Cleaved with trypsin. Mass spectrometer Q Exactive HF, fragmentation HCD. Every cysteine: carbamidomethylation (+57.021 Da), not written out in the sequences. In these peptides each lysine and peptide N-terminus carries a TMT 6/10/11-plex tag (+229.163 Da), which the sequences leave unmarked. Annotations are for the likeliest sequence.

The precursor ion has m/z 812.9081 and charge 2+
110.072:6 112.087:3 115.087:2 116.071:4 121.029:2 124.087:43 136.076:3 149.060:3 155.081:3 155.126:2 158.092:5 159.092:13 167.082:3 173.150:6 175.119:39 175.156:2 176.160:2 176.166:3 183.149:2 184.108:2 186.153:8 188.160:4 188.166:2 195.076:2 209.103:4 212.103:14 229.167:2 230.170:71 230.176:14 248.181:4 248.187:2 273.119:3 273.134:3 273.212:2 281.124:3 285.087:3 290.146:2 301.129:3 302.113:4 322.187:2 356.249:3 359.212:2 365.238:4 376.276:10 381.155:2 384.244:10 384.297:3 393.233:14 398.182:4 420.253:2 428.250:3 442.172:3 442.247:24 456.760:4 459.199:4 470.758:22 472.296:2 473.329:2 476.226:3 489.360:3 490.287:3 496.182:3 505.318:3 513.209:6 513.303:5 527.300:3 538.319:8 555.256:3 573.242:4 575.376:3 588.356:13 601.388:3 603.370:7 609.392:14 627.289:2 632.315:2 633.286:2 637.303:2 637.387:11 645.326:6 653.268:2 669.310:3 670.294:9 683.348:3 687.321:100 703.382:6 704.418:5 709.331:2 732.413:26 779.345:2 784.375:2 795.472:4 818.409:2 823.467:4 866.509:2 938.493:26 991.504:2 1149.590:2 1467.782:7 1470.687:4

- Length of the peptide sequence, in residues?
  The peptide is 12 residues long.

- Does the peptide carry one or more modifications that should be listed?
  No reportable modification.

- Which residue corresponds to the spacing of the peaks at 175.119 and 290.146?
  The spacing of 115.027 matches aspartate (D), whose residue mass is 115.027.

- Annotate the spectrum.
  y1: 175.12
y2: 290.15
y3: 476.23
y5: 687.32
b2: 384.24
b4: 538.32
b5: 637.39
b6: 823.47
b7: 938.49
b9: 1149.59
y1-NH3: 158.09
y2-NH3: 273.12
y3-NH3: 459.20
y4-NH3: 573.24
y5-H2O: 669.31
y5-NH3: 670.29
a2: 356.25
a5: 609.39
a6: 795.47
GPG internal: 212.10
PNW internal: 398.18
WDPN internal: 513.21
PGVWD internal: 555.26
imm(R-NH3): 112.09
imm(W): 159.09
intact tag: 230.17

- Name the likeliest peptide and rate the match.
  PGPGVWDPNWDR
Est. probability: 99%

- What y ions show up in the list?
  y1, y2, y3 and y5.